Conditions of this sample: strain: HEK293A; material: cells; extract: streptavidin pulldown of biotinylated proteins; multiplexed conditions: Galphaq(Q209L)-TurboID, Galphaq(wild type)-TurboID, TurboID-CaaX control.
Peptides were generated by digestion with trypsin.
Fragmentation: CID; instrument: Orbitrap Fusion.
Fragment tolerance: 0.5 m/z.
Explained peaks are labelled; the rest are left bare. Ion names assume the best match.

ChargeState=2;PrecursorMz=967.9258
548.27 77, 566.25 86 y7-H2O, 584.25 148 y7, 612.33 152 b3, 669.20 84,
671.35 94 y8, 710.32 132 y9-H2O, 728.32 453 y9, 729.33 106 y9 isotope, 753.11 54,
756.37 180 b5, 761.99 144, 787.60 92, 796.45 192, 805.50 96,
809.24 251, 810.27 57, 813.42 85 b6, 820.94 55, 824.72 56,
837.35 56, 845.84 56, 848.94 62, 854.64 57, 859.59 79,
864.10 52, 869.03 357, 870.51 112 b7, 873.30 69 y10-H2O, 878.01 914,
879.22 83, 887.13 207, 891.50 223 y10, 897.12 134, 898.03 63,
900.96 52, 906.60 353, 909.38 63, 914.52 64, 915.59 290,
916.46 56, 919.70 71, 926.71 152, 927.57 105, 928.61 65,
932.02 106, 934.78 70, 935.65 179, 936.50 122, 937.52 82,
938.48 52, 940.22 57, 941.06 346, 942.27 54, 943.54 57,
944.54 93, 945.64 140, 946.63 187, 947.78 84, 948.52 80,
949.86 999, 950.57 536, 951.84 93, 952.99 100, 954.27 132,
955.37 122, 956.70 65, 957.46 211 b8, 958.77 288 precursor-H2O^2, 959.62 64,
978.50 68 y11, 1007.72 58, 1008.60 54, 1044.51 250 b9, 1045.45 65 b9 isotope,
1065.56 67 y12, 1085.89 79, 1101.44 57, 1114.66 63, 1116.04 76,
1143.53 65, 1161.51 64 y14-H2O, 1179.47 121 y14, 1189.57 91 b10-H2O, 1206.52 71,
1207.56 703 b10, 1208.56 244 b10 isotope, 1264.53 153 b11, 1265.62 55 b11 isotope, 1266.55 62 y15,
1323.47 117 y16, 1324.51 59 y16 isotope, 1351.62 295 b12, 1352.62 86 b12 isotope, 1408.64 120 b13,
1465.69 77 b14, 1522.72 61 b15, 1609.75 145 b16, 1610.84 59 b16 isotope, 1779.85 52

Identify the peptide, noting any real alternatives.
1. (+304.21)-GSYGSGGSSYGSGGGSYGS (confidence 0.99)

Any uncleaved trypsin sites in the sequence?
No missed cleavages.

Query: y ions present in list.
y7, y8, y9, y10, y11, y12, y14, y15 and y16.